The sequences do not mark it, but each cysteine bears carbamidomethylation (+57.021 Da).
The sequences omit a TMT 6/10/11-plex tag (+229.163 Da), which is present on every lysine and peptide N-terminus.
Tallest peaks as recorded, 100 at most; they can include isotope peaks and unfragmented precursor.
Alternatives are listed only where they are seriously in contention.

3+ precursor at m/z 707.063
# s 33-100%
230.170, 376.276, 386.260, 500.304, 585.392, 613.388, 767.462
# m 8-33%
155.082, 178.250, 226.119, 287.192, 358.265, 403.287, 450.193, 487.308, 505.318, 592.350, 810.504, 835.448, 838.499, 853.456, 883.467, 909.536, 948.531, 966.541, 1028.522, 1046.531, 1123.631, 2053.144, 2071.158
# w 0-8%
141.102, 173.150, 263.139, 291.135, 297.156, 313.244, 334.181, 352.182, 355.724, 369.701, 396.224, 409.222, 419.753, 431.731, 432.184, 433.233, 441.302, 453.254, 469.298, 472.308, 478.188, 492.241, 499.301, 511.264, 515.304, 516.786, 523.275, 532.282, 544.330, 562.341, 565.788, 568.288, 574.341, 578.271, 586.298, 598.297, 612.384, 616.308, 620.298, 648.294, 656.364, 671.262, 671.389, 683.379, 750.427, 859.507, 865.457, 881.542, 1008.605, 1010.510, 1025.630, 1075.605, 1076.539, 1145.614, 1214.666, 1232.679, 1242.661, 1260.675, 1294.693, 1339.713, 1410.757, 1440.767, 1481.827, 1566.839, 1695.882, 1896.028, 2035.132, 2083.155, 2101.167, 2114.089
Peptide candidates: not identified
Measured neutral mass: 2118.167 Da

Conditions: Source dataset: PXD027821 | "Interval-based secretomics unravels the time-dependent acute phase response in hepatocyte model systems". The biological material was derived from Homo sapiens. The sample: material: secretome (cell culture supernatant). Cleavage enzyme: trypsin. Spectrometer: Q Exactive.